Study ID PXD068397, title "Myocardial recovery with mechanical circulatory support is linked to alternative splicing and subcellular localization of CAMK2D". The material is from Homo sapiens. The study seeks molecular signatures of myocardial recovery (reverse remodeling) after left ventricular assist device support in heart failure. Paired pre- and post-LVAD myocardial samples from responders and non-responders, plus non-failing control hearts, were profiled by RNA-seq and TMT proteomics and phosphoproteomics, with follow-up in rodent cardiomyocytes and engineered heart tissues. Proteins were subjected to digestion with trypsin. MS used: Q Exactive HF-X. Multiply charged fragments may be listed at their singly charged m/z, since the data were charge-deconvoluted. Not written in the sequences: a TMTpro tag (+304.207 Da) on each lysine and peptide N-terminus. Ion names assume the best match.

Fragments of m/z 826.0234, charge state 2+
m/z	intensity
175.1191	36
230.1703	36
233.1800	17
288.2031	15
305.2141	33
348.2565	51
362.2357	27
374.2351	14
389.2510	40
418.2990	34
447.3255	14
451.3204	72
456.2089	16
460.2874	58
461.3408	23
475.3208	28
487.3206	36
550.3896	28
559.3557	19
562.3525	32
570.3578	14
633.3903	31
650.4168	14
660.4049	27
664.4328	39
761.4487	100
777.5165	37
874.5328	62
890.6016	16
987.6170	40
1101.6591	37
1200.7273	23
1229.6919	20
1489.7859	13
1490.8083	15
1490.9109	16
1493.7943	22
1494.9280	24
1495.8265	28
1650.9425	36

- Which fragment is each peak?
  b5 at 761.4487 | y1 at 451.3204 | b6 at 874.5328 | b7 at 987.6170 | y3 at 664.4328 | b8 at 1101.6591 | y4 at 777.5165 | intact tag at 305.2141 | b3 at 562.3525 | b4 at 633.3903 | b2 at 475.3208 | y2 at 550.3896 | b1 at 362.2357 | b9 at 1200.7273 | y5 at 890.6016 | a2 at 447.3255

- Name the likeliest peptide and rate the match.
  1. GLSAQILNVK - near certain

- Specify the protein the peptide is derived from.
  Isoform 4 of LIM domain-binding protein 3 (LDB3, O75112-4), residues 388 to 397.

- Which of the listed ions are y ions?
  y1, y2, y3, y4 and y5.